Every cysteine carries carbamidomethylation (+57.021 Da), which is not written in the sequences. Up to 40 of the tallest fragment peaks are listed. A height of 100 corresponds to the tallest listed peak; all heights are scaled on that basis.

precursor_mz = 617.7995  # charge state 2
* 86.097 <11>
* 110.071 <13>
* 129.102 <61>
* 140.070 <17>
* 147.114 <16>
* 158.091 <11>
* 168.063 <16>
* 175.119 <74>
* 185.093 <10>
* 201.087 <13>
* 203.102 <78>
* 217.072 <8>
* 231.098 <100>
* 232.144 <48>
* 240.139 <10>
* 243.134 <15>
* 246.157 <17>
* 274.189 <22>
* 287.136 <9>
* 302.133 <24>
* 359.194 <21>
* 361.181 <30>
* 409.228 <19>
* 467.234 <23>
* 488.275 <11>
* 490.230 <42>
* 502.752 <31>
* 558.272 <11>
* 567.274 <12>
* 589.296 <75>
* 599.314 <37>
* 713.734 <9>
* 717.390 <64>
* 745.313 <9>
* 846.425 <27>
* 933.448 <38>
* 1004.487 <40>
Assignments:
mz,ion
231.098,b2
203.102,a2
589.296,y5
175.119,y1
717.390,y6
232.144,y2
490.230,y4
1004.487,y9
933.448,y8
502.752,y9(2+)
361.181,y3
846.425,y7
302.133,b3
467.234,y8(2+)
359.194,y6(2+)
201.087,int. EA
567.274,y10(2+)
158.091,y1-NH3
558.272,y10-H2O(2+)
Top candidate: TEASEKVEEGR
Reliability: high, 99%
Runners-up: -
Mods: none
Formula: C49H83N15O22
Theoretical neutral mass: 1233.5837 Da
Bonds covered: 10 of 10
Protein's organism: Streptococcus pneumoniae
Order not fixed by the main ion series: none

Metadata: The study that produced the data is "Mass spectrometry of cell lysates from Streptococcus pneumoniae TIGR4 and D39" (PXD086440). Species listed for the study: Streptococcus pneumoniae TIGR4 and Streptococcus pneumoniae D39. Conditions of this sample: strain: TIGR4; genotype: wild type; material: cell lysate; extract: size-exclusion fractions 4-5, >10 kDa, SDS-PAGE band. Proteolysis: trypsin. Run on Q Exactive HF.